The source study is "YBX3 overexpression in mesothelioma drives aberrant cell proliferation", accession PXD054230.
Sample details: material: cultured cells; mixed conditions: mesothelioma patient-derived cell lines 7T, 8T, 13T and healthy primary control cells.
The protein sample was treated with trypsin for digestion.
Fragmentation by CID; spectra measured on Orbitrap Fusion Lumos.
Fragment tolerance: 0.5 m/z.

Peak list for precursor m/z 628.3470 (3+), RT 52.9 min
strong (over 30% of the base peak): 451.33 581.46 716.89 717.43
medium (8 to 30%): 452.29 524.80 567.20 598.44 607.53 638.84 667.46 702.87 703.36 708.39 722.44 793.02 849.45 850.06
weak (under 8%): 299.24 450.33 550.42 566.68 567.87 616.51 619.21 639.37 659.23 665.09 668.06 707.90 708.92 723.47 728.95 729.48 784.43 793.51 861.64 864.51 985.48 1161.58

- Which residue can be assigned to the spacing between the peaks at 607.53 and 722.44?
  Spacing 114.91 -> aspartate (D), residue mass 115.03.

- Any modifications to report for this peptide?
  Yes (a TMTpro tag on K14).

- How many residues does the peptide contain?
  It contains 14 residues.

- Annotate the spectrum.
  451.33: y1+, 550.42: y2+, 607.53: y3+, 722.44: y4+, 665.09: y9++, 728.95: y10++, 793.02: y11++, 849.45: y12++, 299.24: b3+, 524.80: b9++, 1161.58: b10+, 581.46: b10++, 638.84: b11++, 667.46: b12++, 716.89: b13++, 707.90: b13-H2O++, 452.29: y1+ iso1, 723.47: y4+ iso1

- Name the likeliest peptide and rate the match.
  NALQQENHIIDGVK(+304.21)
ID confidence: 99%
Not ruled out: none in contention